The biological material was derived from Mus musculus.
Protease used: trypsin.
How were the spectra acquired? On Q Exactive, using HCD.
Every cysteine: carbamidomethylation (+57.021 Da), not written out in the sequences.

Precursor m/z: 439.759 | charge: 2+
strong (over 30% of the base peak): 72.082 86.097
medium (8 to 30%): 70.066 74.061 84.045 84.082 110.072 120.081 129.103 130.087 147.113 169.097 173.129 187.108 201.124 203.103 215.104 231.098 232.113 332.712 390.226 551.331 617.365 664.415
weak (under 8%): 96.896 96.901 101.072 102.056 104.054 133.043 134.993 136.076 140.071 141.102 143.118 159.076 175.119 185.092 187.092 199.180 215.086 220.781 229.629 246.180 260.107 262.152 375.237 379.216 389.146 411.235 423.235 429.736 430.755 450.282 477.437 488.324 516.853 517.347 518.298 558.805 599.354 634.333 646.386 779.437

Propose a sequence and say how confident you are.
  VDLTRFK [0.95]

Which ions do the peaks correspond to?
147.113 -> y1+ +K | 450.282 -> y3+ +RF | 551.331 -> y4+ +T | 664.415 -> y5+ +L | 332.712 -> y5++ | 779.437 -> y6+ +D | 390.226 -> y6++ | 215.104 -> b2+ +VD | 129.103 -> y1-H2O+ | 130.087 -> y1-NH3+ | 187.108 -> a2+ | 430.755 -> precursor-H2O++ | 72.082 -> Imm-V | 74.061 -> Imm-T | 84.082 -> Imm-K-NH3 | 86.097 -> Imm-L/I | 120.081 -> Imm-F

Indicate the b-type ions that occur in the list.
b2.